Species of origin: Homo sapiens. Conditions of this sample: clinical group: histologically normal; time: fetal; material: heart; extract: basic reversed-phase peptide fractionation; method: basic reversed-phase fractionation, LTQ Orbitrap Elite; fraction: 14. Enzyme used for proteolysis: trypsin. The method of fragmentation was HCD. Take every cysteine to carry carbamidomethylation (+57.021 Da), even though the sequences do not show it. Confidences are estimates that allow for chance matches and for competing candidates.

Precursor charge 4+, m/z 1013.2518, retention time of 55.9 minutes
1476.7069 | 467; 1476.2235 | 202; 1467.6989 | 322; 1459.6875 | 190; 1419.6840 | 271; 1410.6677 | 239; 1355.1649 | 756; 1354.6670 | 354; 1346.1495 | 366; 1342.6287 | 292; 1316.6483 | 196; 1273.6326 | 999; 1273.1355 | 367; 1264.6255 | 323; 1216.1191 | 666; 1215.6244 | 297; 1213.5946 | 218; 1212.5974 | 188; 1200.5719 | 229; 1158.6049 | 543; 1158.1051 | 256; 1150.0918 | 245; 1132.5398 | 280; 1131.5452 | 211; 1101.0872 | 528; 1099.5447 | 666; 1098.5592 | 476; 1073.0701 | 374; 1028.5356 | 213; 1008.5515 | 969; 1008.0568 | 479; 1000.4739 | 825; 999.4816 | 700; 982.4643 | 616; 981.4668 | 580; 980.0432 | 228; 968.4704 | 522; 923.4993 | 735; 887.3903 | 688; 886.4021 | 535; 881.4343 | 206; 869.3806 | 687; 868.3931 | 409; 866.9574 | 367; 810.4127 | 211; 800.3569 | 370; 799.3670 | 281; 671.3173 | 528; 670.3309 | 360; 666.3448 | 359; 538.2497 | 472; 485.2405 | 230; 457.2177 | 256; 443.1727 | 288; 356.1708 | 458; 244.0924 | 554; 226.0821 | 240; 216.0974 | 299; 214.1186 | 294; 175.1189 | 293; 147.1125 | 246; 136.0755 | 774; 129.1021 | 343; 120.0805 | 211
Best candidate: FAHTNVESLVNEYDDNGEGIILFRPSHLTN(deam)KFEDK
Confidence: confident
Runners-up: none
PTMs: deamidation on N30
Theoretical neutral mass: 4048.9443 Da
Mass error: +8.3 ppm
Explained intensity: 70%
From protein: Protein disulfide-isomerase A3 (PDIA3, P30101)
Protein positions: 184-218
Species: Homo sapiens
Stretches of unproven order: F1-H3, N5-V6, N16-G17, F23-R24, P25-S26, H27-N30, F32-D34
Marked peaks: 1273.6326: y22^2+, 1008.5515: y17^2+, 136.0755: imm Y, 1355.1649: y23^2+, 923.4993: y15^2+, 999.4816: b9, 869.3806: b8-NH3, 1216.1191: y21^2+, 982.4643: b9-NH3, 981.4668: b9-H2O, 244.0924: internal-NE, 1158.6049: y20^2+, 886.4021: b8, 671.3173: b12^2+, 1098.5592: b10, 538.2497: y4, 1476.7069: y25^2+, 356.1708: b3, 868.3931: b8-H2O, 1073.0701: y18^2+, 866.9574: y14^2+, 1346.1495: y23-H2O^2+, 670.3309: b6, 666.3448: y5, 129.1021: y1-H2O, 1264.6255: y22-H2O^2+, 1467.6989: y25-H2O^2+, 216.0974: internal-TN, 214.1186: internal-NV, 799.3670: b7, 1419.6840: y24^2+, 457.2177: b4, 147.1125: y1, 1150.0918: y20-NH3^2+, 226.0821: internal-NE-H2O, 1410.6677: y24-H2O^2+, 980.0432: y16^2+, 1213.5946: b11 M+1, 120.0805: imm F, 810.4127: y13^2+, 1316.6483: y11, 1459.6875: b26^2+, 1212.5974: b11